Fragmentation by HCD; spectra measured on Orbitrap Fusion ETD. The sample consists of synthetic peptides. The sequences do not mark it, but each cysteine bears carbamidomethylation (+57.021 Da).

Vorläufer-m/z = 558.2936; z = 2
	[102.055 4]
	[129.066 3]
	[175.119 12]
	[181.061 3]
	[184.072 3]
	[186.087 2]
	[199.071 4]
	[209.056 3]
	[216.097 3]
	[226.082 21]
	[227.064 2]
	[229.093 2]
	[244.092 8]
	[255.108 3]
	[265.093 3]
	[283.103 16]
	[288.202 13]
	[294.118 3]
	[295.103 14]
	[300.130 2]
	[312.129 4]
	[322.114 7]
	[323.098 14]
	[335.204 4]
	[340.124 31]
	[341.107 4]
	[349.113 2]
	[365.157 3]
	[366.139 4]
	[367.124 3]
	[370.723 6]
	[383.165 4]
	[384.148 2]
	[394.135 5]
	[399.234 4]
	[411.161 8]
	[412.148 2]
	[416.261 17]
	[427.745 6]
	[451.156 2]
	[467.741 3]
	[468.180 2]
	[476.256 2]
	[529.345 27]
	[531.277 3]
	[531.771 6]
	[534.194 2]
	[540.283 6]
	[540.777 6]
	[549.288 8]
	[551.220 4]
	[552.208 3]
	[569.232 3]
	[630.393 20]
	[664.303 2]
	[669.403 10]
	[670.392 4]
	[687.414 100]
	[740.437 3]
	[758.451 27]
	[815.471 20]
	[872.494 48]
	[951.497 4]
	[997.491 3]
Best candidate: ENGGAGTLQIR
Estimated probability: 0.99
Modified residues: none
Cleavages seen: 9 of 10
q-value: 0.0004
Measured neutral mass: 1114.573 Da
Order not fixed by the main ion series: E1-N2
Fragment matches: a1 at 102.055, internal GA at 129.066, y1 at 175.119, internal GGA at 186.087, a2 at 216.097, b2-H2O at 226.082, b2-NH3 at 227.064, internal NGG at 229.093, b2 at 244.092, b3-H2O at 283.103, y2 at 288.202, internal NGGA at 300.130, y6-H2O^2+ at 335.204, b4-H2O at 340.124, b4-NH3 at 341.107, y7-H2O^2+ at 370.723, y3-NH3 at 399.234, b5-H2O at 411.161, b5-NH3 at 412.148, y3 at 416.261, y9-H2O^2+ at 427.745, b6-H2O at 468.180, y4 at 529.345, precursor-H2O^2+ at 549.288, b7-H2O at 569.232, y5 at 630.393, y6-H2O at 669.403, y6-NH3 at 670.392, y6 at 687.414, y7-H2O at 740.437, y7 at 758.451, y8 at 815.471, y9 at 872.494